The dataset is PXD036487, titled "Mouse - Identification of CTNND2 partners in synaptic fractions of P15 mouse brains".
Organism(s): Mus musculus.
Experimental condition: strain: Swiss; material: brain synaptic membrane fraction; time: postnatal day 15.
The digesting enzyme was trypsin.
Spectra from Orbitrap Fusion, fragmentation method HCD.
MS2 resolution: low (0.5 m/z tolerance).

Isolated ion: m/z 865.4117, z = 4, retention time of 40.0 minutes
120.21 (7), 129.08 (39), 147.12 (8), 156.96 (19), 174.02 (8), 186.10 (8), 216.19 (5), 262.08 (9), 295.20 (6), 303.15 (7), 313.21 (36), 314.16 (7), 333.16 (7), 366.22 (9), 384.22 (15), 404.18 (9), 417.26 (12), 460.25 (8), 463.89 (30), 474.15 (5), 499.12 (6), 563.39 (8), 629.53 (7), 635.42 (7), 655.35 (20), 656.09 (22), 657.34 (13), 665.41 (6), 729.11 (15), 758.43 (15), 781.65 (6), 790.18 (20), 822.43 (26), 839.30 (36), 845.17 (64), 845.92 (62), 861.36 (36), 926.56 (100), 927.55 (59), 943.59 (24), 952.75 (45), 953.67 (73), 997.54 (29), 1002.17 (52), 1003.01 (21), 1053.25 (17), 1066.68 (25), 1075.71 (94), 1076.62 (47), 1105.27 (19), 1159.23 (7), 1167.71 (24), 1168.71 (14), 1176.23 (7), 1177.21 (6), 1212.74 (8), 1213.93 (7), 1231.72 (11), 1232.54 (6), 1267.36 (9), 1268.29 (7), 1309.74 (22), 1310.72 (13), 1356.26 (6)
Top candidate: [Acetyl]-MEGGGKPNSASNSRDDGNSVFPSKAPATGPVAADK, high
Formula: C143H228N44O54S; Calculated mass: 3457.6168 Da; Intensity explained: 62%; Bond coverage: 17 of 34; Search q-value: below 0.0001; Source protein: Potassium/sodium hyperpolarization-activated cyclic nucleotide-gated channel 1 (Hcn1, O88704)
Peak annotations: 147.12 is y1; 262.08 is y2; 333.16 is y3; 404.18 is y4; 758.43 is y8; 926.56 is y10; 463.89 is y10^2; 997.54 is y11; 563.39 is y12^2; 1212.74 is y13; 1309.74 is y14; 655.35 is y14^2; 729.11 is y15^2; 822.43 is y17^2; 1053.25 is y33^3; 174.02 is b1; 303.15 is b2; 417.26 is b4; 474.15 is b5; 952.75 is b19^2; 635.42 is b19^3; 1002.17 is b20^2; 1075.71 is b21^2; 1167.71 is b23^2; 1231.72 is b24^2; 1267.36 is b25^2; 845.17 is b25^3; 1105.27 is b34^3; 129.08 is y1-H2O; 943.59 is b19-H2O^2 or a10; 1066.68 is b21-H2O^2 or b33^3; 120.21 is imm. F; 927.55 is y10 isotope; 1213.93 is y13 isotope; 1310.72 is y14 isotope